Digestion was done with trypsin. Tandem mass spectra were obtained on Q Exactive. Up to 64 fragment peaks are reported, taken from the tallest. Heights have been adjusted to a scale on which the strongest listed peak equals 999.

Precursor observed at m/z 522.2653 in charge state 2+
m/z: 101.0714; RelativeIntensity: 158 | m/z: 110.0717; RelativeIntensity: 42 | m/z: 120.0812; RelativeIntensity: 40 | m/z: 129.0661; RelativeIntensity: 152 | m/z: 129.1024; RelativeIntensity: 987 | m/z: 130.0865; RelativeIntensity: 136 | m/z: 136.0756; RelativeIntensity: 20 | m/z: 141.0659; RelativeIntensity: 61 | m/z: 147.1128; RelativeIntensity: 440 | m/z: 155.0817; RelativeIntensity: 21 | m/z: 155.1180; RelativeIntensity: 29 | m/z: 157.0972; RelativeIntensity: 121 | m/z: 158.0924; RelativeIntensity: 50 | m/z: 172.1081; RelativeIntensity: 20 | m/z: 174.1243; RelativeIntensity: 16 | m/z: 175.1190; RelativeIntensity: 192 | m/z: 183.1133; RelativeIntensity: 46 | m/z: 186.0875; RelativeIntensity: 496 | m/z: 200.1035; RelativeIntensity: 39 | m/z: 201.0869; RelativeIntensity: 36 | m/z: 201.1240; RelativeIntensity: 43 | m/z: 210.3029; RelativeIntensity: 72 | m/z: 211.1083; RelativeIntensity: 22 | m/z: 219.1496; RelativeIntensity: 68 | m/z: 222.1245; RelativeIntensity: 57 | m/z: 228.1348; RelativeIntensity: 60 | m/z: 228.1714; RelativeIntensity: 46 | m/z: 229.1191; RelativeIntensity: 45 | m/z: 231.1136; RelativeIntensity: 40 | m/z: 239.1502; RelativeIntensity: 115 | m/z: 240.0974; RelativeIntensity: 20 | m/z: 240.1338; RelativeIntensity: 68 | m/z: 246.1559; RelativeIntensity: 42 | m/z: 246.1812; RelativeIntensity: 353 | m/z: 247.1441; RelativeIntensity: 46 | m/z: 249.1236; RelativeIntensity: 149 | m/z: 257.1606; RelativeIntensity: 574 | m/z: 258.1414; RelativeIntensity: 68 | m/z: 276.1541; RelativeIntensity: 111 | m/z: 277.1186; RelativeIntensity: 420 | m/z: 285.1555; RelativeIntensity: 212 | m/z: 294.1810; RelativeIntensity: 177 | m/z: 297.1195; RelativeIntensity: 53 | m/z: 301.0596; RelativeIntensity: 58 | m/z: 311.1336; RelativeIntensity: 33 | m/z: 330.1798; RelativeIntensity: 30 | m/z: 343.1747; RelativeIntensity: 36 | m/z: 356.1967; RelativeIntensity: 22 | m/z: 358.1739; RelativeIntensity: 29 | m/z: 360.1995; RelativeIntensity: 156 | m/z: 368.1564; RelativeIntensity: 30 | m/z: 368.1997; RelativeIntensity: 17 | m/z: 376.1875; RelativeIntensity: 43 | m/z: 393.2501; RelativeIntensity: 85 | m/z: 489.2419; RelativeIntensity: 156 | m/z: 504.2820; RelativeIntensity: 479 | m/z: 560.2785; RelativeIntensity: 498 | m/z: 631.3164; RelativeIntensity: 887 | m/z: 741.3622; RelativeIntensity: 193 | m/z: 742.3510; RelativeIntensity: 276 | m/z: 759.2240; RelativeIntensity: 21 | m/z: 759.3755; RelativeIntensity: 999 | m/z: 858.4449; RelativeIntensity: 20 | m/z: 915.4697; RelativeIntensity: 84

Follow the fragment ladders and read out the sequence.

At charge 2+, a precursor m/z of 522.2653 gives a neutral mass of 1042.516 Da.

y ions: C-terminus first, starting mass water plus a proton (19.018):
y1 175.1190: +156.1012 = R
y2 246.1559: +71.0369 = A
y3 360.1995: +114.0436 = N
y4 489.2419: +129.0424 = E
y5 560.2785: +71.0366 = A
y6 631.3164: +71.0379 = A
y7 759.3755: +128.0591 = Q
y8 858.4449: +99.0694 = V
y9 915.4697: +57.0248 = G
The whole peptide (MH+) lies 128.05 above the last y ion, matching a mass that would fit Q, or A + G

b series, read from the N-terminus, starting from a proton (1.007):
b? 129.0661: +128.0588 = a mass that would fit Q, or A + G
b? 186.0875: +57.0214 = G
b? 285.1555: +99.0680 = V

These singly charged ions give only part of the sequence: [128.0588 Da]GVQAAENAR.

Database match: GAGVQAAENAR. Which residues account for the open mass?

Gap 128.0588 -> GA (128.059)
Peptide mass: 1042.516 Da (calculated).

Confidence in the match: secure, 99%
Interpreted peaks: y1 +R (175.1190), y2 +A (246.1559), y3 +N (360.1995), y4 +E (489.2419), y5 +A (560.2785), y6 +A (631.3164), y7 +Q (759.3755), y8 +V (858.4449), y9 +G (915.4697), b2 +GA (129.0661), b3 +G (186.0875), b4 +V (285.1555), y3-NH3 (343.1747), y7-H2O (741.3622), y7-NH3 (742.3510), a2 (101.0714), a3 (158.0924), a4 (257.1606), int(GV-CO) (129.1024), int(GV) (157.0972), int(QA-CO) (172.1081), int(QA) (200.1035), int(AE) (201.0869), int(VQ) (228.1348)